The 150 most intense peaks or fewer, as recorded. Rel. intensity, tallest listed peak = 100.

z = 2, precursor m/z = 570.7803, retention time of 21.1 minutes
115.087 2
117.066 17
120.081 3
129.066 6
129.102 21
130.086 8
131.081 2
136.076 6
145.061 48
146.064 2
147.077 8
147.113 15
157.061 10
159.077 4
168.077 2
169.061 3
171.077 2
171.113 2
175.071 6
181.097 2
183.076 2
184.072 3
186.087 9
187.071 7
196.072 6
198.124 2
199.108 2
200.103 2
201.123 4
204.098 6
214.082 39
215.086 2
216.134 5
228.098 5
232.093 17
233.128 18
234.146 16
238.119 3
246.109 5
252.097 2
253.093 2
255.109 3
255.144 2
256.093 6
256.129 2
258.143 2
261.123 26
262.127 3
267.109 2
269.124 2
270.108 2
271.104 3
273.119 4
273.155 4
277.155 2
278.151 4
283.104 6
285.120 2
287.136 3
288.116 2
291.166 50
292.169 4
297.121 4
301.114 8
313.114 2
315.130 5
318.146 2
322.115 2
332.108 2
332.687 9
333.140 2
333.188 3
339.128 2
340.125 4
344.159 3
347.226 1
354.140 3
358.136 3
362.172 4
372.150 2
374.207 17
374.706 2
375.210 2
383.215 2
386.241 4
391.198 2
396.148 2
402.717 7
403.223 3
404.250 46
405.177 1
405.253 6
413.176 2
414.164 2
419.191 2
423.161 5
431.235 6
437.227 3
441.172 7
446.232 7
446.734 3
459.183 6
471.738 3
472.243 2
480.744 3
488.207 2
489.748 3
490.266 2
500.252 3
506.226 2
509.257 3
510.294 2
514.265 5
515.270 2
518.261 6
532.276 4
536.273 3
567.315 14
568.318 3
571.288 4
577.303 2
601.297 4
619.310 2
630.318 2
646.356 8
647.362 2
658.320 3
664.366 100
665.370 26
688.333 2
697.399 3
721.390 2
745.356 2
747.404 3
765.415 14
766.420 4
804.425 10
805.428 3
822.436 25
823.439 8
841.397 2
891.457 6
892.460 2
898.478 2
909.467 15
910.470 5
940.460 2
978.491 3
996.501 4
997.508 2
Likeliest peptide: SGSSGTPYLGSK (near certain)
Mass error: +0.2 ppm; Share of listed intensity explained: 78%; Backbone bonds with an ion: 10 of 11; Precursor neutral mass: 1139.546 Da
Matched peaks: 147.11 = y1; 234.15 = y2; 291.17 = y3; 404.25 = y4; 567.32 = y5; 664.37 = y6; 332.69 = y6²⁺; 765.42 = y7; 383.22 = y7²⁺; 822.44 = y8; 909.47 = y9; 996.50 = y10; 145.06 = b2; 232.09 = b3; 129.10 = y1-H2O; 130.09 = y1-NH3; 216.13 = y2-H2O; 273.16 = y3-H2O; 386.24 = y4-H2O; 646.36 = y6-H2O; 747.40 = y7-H2O; 374.21 = y7-H2O²⁺; 804.43 = y8-H2O; 402.72 = y8-H2O²⁺; 891.46 = y9-H2O; 446.23 = y9-H2O²⁺; 978.49 = y10-H2O; 489.75 = y10-H2O²⁺; 518.26 = y11-H2O²⁺; 214.08 = b3-H2O; 301.11 = b4-H2O; 358.14 = b5-H2O; 459.18 = b6-H2O; 117.07 = a2; 204.10 = a3; 131.08 = int. GT-CO; 147.08 = int. SS-CO; 157.06 = int. SS-H2O; 159.08 = int. GT; 171.11 = int. LG; 175.07 = int. SS; 181.10 = int. TP-H2O; 199.11 = int. TP; 228.10 = int. SGT-H2O; 233.13 = int. PY-CO; 238.12 = int. GTP-H2O; 246.11 = int. SGT; 256.13 = int. GTP; 258.14 = int. LGS; 261.12 = int. PY; 277.16 = int. YL; 333.14 = int. SSGT; 344.16 = int. TPY-H2O; 362.17 = int. TPY; 419.19 = int. GTPY; 136.08 = imm(Y); 146.06 = b2+i; 215.09 = b3-H2O+i; 262.13 = int. PY+i; 292.17 = y3+i; 333.19 = y6²⁺+i; 374.71 = y7-H2O²⁺+i; 375.21 = y7-H2O²⁺+2i; 405.25 = y4+i; 446.73 = y9-H2O²⁺+i; 568.32 = y5+i; 647.36 = y6-H2O+i; 665.37 = y6+i; 766.42 = y7+i; 805.43 = y8-H2O+i; 823.44 = y8+i; 892.46 = y9-H2O+i; 910.47 = y9+i; 997.51 = y10+i

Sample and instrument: Experimental condition: run type: standard. Fragmentation technique: HCD. Origin: chemical peptide synthesis.